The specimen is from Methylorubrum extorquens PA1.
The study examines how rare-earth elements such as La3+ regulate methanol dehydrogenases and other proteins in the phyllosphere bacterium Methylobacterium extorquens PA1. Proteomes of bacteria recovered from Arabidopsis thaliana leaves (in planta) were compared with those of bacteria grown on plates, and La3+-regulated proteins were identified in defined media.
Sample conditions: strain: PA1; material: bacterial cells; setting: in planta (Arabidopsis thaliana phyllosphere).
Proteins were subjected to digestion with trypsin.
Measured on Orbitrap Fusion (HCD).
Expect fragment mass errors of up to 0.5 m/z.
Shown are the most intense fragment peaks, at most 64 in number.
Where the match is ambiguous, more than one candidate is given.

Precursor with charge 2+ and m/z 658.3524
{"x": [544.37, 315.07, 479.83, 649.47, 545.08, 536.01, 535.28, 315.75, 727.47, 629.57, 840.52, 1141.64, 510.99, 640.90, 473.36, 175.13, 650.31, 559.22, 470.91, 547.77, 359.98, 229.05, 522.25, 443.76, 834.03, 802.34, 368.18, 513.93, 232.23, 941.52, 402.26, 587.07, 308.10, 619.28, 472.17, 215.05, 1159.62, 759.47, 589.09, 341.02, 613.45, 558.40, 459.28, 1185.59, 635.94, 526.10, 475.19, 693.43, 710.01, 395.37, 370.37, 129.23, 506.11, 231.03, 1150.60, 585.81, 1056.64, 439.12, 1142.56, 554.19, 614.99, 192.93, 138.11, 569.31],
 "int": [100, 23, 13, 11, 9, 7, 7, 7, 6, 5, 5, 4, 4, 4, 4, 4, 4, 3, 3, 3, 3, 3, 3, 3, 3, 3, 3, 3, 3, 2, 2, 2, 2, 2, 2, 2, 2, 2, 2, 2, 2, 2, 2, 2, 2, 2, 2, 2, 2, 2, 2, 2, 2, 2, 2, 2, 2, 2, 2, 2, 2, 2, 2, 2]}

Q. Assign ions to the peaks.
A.
- 175.13: y1 +R
- 232.23: y2 +G
- 473.36: y4 +IQ
- 629.57: y5 +R
- 315.07: y5++
- 479.83: y8++ +TID
- 544.37: y9++ +E
- 229.05: b2 +LD
- 1141.64: b10
- 215.05: y2-NH3
- 727.47: y6-NH3
- 840.52: y7-NH3
- 941.52: y8-NH3
- 649.47: p-H2O++
- 1142.56: b10 isotope

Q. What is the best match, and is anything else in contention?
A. LDETIDRIQGR (confidence 0.99)

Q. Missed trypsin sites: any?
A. 1 left uncut: after R7.

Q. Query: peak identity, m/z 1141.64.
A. The peak at m/z 1141.64 belongs to b10, i.e. the first 10 residues (LDETIDRIQG), charge 1+.

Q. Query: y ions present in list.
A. y1, y2, y4, y5, y8 and y9.

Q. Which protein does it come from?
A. DUF3618 domain-containing protein (BK022_06145, A0A1S1PBI9), residues 19 to 29.